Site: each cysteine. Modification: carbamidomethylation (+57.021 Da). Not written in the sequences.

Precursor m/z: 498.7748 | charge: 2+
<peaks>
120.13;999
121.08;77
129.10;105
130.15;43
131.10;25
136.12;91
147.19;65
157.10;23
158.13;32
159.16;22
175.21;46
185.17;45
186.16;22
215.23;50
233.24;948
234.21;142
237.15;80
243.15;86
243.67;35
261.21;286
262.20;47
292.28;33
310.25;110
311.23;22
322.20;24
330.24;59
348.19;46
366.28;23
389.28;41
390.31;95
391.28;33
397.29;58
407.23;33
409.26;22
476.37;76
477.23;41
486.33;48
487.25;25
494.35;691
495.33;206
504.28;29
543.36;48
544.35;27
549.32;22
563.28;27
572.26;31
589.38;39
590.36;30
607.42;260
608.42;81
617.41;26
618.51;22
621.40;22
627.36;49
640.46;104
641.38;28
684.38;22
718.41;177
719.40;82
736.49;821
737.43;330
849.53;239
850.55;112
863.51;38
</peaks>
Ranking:
- FLELPSYK - confident
Modifications: none
Elemental formula: C49H73N9O13
Matched intensity: 65%
Backbone bonds with an ion: 7 of 7
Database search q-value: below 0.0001
Source protein: Sulfotransferase (Nmar_0166, A9A1U1)
Taxon: Nitrosopumilus maritimus
Marked peaks: 147.19 y1; 310.25 y2; 397.29 y3; 494.35 y4; 607.42 y5; 736.49 y6; 849.53 y7; 261.21 b2; 390.31 b3; 850.55 b7; 129.10 y1-H2O; 292.28 y2-H2O; 476.37 y4-H2O; 589.38 y5-H2O; 718.41 y6-H2O; 243.15 b2-H2O; 233.24 a2; 136.12 Imm-Y; 391.28 b3 isotope; 495.33 y4 isotope; 608.42 y5 isotope; 737.43 y6 isotope

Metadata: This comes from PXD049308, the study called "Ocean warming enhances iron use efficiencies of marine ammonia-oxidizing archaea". Sample source (organism): Nitrosopumilus maritimus SCM1. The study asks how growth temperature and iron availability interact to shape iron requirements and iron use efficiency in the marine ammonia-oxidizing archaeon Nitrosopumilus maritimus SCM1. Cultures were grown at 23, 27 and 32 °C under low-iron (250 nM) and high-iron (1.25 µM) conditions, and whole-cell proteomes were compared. Conditions of this sample: strain: SCM1; material: whole cells; medium: trace metal clean medium with 1 mM ammonia. Cleavage enzyme: trypsin. Recorded on Orbitrap Fusion. Expect fragment mass errors of up to 0.5 m/z.